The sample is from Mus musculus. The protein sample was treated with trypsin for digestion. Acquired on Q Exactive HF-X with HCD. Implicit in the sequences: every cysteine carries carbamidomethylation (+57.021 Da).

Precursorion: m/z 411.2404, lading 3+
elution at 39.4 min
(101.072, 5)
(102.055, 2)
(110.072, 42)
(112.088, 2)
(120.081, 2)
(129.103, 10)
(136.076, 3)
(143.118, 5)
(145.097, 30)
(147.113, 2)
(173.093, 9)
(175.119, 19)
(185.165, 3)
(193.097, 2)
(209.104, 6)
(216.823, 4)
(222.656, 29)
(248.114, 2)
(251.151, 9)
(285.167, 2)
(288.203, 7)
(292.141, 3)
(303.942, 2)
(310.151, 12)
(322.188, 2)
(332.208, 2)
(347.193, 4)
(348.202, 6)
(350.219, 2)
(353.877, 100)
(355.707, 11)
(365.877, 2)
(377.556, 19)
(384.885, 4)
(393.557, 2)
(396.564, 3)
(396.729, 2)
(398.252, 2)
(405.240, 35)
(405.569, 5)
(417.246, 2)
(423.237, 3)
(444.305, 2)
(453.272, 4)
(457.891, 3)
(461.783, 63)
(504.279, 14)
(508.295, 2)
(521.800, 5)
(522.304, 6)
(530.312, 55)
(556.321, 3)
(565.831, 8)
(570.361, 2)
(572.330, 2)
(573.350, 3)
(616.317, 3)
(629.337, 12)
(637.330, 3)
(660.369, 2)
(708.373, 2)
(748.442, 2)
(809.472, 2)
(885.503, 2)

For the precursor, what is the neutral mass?
The value is 1230.699 Da, the product of (m/z − 1.00728) and 3.

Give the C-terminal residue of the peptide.
Arginine, written R.

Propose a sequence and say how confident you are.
{"TAHLVHELRR": 0.99}

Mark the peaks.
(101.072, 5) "?"
(102.055, 2) "imm E"
(110.072, 42) "imm H"
(112.088, 2) "imm R-NH3"
(120.081, 2) "?"
(129.103, 10) "?"
(136.076, 3) "?"
(143.118, 5) "?"
(145.097, 30) "a2"
(147.113, 2) "?"
(173.093, 9) "b2"
(175.119, 19) "y1"
(185.165, 3) "?"
(193.097, 2) "?"
(209.104, 6) "internal AH"
(216.823, 4) "?"
(222.656, 29) "y3²⁺"
(248.114, 2) "?"
(251.151, 9) "internal HL"
(285.167, 2) "?"
(288.203, 7) "?"
(292.141, 3) "b3-H2O"
(303.942, 2) "?"
(310.151, 12) "b3"
(322.188, 2) "internal AHL"
(332.208, 2) "?"
(347.193, 4) "y5-NH3²⁺"
(348.202, 6) "?"
(350.219, 2) "internal HLV"
(353.877, 100) "y8³⁺"
(355.707, 11) "y5²⁺"
(365.877, 2) "?"
(377.556, 19) "y9³⁺"
(384.885, 4) "?"
(393.557, 2) "?"
(396.564, 3) "?"
(396.729, 2) "y6-NH3²⁺"
(398.252, 2) "?"
(405.240, 35) "y6²⁺"
(405.569, 5) "?"
(417.246, 2) "?"
(423.237, 3) "b4"
(444.305, 2) "y3"
(453.272, 4) "y7-NH3²⁺"
(457.891, 3) "?"
(461.783, 63) "y7²⁺"
(504.279, 14) "?"
(508.295, 2) "?"
(521.800, 5) "y8-NH3²⁺"
(522.304, 6) "b5"
(530.312, 55) "y8²⁺"
(556.321, 3) "y4-NH3"
(565.831, 8) "y9²⁺"
(570.361, 2) "?"
(572.330, 2) "?"
(573.350, 3) "y4"
(616.317, 3) "?"
(629.337, 12) "?"
(637.330, 3) "?"
(660.369, 2) "?"
(708.373, 2) "?"
(748.442, 2) "?"
(809.472, 2) "y6"
(885.503, 2) "?"